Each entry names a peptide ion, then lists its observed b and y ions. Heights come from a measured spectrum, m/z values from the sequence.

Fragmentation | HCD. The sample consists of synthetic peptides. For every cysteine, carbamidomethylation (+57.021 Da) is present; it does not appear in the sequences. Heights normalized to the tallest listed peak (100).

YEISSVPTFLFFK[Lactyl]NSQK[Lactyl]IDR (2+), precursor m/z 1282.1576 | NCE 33
175.119 24 y1+
290.146 8 y2+
293.113 80 b2+
403.230 7 y3+
406.197 18 b3+
493.229 7 b4+
603.346 6 y4+
818.437 10 y6+
932.480 20 y7+
1132.596 28 y8+
1279.664 32 y9+
1426.733 32 y10+
1539.817 19 y11+
1686.885 10 y12+
1884.985 100 y14+

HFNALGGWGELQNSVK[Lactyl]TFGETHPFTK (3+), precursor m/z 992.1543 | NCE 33
147.113 77 y1+
285.135 46 b2+
395.229 32 y3+
470.215 35 b4+
492.282 100 y4+
583.299 36 b5+
697.342 27 b7+
730.388 27 y6+
756.355 28 b14++
883.421 53 b8+
916.452 52 y8+
940.442 33 b9+
1063.521 60 y9+
1069.485 78 b10+
1164.568 90 y10+
1182.569 52 b11+
1310.628 36 b12+
1364.684 85 y11+
1550.785 26 y13+

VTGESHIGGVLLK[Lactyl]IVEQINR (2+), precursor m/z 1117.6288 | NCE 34
175.119 28 y1+
201.123 10 b2+
289.162 8 y2+
530.305 15 y4+
611.278 54 b6+
659.347 12 y5+
724.362 24 b7+
758.416 19 y6+
838.405 9 b9+
871.500 23 y7+
937.474 13 b10+
1050.558 6 b11+
1071.616 17 y8+
1184.700 21 y9+
1297.784 32 y10+
1396.852 8 y11+
1453.874 17 y12+
1510.895 100 y13+
1623.979 36 y14+

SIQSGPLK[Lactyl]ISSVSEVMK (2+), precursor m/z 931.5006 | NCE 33
147.113 16 y1+
201.123 28 b2+
278.153 26 y2+
329.182 22 b3+
377.222 17 y3+
416.214 5 b4+
473.235 5 b5+
506.264 10 y4+
593.296 34 y5+
683.372 7 b7+
692.365 12 y6+
695.387 12 y12++
723.897 2 y13++
779.397 22 y7+
866.429 98 y8+
883.488 4 b8+
979.513 100 y9+
996.572 1 b9+
1179.629 47 y10+
1292.713 9 y11+
1389.766 44 y12+
1446.787 35 y13+
1533.819 41 y14+
1661.878 3 y15+

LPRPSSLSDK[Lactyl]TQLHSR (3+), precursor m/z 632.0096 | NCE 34
175.119 90 y1+
200.109 15 y3++
256.651 8 y4++
262.151 47 y2+
276.169 3 b5++
319.685 5 b6++
367.245 11 b3+
371.204 15 y6++
399.210 64 y3+
471.262 33 y7++
477.256 4 b9++
512.294 60 y4+
528.775 6 y8++
551.330 6 b5+
572.291 9 y9++
577.314 17 b10++
627.838 11 b11++
638.362 36 b6+
640.353 77 y5+
691.867 5 b12++
741.400 100 y6+
751.446 31 b7+
816.939 6 b14++
838.478 17 b8+
842.442 4 y14++
890.969 18 y15++
941.516 27 y7+
953.505 87 b9+
1056.543 27 y8+
1143.575 22 y9+
1153.621 18 b10+
1254.669 9 b11+
1382.727 9 b12+
1495.812 8 b13+

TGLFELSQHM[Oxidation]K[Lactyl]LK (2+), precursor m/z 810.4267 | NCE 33
147.113 100 y1+
159.076 7 b2+
260.197 55 y2+
272.160 49 b3+
419.229 29 b4+
548.271 29 b5+
661.356 21 b6+
959.498 28 y7+
1072.582 12 y8+

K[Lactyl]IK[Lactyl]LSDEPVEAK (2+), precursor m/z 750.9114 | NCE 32
147.113 22 y1+
218.150 16 y2+
314.207 30 b2+
347.193 5 y3+
514.324 31 b3+
528.285 8 b8++
543.314 27 y5+
594.311 8 y10++
627.408 6 b4+
642.340 7 b10++
650.853 1 y11++
672.356 18 y6+
714.440 4 b5+
787.383 13 y7+
829.467 2 b6+
874.415 40 y8+
958.509 8 b7+
987.499 100 y9+
1187.615 44 y10+
1283.673 1 b10+
1300.699 9 y11+

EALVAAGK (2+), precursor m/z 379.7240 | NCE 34
147.113 100 y1+
201.087 5 b2+
204.134 72 y2+
275.171 22 y3+
413.239 6 b4+
445.277 40 y5+
558.361 21 y6+

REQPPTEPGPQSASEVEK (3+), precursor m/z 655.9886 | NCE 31
147.113 40 y1+
207.608 2 b3++
256.135 10 b4++
276.155 14 y2+
304.661 1 b5++
375.187 1 y7++
375.224 3 y3+
414.210 37 b3+
419.706 6 b7++
468.233 1 b8++
487.743 46 y9++
496.743 1 b9++
504.266 4 y4+
511.262 20 b4+
516.254 20 y10++
564.780 96 y11++
591.298 13 y5+
662.336 11 y6+
709.363 17 b6+
749.368 33 y7+
776.878 7 y15++
838.405 100 b7+
877.426 9 y8+
905.429 2 y17++
974.479 21 y9+
992.480 23 b9+
1031.500 20 y10+
1128.553 18 y11+
1217.591 1 b11+
1257.596 1 y12+